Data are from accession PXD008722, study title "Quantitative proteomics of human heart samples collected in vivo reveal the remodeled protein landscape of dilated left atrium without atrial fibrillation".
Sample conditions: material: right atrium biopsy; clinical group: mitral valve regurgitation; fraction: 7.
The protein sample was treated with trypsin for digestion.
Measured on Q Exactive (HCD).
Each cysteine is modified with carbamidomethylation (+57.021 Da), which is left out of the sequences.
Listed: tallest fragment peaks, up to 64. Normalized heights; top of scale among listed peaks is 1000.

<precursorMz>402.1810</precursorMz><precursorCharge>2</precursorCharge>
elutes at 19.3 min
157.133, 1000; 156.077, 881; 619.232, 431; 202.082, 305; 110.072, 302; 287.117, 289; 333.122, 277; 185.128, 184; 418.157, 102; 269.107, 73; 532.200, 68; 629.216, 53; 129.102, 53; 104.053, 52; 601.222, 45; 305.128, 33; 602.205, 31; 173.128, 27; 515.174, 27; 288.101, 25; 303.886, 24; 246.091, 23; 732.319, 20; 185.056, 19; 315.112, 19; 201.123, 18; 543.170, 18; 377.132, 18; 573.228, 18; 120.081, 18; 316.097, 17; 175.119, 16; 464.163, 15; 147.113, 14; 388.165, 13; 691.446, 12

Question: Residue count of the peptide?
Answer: The peptide is 7 residues long.

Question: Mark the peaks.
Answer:
156.077 → y1
287.117 → y2
418.157 → y3
532.200 → y4
619.232 → y5
732.319 → y6
185.128 → b2
269.107 → y2-H2O
515.174 → y4-NH3
601.222 → y5-H2O
602.205 → y5-NH3
157.133 → a2
173.128 → internal-LS-CO
201.123 → internal-LS
202.082 → internal-SN
246.091 → internal-NM
315.112 → internal-SNM-H2O
333.122 → internal-SNM
377.132 → internal-NMM
464.163 → internal-SNMM
104.053 → imm(M)
110.072 → imm(H)

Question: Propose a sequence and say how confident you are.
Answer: ALSNMMH (prob. 99%)

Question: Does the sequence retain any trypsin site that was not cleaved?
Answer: None were missed.

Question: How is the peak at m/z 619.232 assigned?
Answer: m/z 619.232, ion y5, the last 5 residues (SNMMH), charge 1+.